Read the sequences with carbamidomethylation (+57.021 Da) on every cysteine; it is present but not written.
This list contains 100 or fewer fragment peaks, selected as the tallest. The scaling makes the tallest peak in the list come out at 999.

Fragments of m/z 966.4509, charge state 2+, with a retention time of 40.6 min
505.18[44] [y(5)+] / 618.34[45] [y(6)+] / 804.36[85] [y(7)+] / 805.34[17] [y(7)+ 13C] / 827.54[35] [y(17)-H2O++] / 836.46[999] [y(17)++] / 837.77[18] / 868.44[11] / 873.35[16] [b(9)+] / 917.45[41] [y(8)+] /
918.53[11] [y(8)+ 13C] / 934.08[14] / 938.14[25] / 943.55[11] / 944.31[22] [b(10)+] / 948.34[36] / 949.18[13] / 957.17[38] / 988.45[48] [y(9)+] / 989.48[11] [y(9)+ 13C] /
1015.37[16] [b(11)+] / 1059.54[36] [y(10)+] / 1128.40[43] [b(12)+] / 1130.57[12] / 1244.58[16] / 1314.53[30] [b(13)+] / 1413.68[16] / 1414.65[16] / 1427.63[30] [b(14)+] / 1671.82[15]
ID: MEPGGSENAAALWISEGGR
Confidence in the match: firm
Formula: C81H126N24O29S
Calculated monoisotopic mass: 1930.8843 Da
Precursor mass error: +1.5 ppm
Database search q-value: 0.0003
Neutral mass: 1930.887 Da
Order not shown by the fragments: M1-E2, P3-A9, S15-R19

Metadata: Conditions of this sample: run type: standard; material: synthetic tryptic peptide pool. Acquired on Orbitrap Fusion ETD with CID. MS2 resolution: low (0.5 m/z tolerance). Material: synthetic peptides.